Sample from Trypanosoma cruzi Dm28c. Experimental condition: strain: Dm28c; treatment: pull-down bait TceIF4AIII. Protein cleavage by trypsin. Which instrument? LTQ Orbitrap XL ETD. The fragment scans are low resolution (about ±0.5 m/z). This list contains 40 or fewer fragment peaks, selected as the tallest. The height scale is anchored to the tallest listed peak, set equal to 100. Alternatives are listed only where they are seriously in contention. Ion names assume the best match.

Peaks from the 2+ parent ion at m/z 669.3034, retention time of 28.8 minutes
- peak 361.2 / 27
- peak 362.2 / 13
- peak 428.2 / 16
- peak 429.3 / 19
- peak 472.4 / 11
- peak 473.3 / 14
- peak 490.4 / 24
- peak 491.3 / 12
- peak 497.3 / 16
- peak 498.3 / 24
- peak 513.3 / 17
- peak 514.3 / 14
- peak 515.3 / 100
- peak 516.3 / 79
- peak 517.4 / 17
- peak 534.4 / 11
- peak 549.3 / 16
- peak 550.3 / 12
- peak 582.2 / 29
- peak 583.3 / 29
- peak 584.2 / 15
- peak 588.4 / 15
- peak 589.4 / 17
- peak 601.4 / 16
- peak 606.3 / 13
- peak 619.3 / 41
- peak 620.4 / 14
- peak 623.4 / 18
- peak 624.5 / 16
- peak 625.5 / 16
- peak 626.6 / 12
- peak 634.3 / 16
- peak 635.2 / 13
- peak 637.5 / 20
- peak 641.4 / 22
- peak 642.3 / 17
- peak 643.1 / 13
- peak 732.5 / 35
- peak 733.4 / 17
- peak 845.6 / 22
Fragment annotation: y3 361.2; y4 490.4; y5 619.3; y6 732.5; y7 845.6; b6 606.3; y4-H2O 472.4; y4-NH3 473.3; b6-NH3 589.4; y5 iso1 620.4; y6 iso1 733.4
Potential peptides: {"GSNSM[+15.9949]ILEEGER": "90%"}
Mods: oxidation on M5
Calculated mass: 1336.5929 Da
Matched intensity: 27%
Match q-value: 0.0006
Precursor neutral mass: 1336.592 Da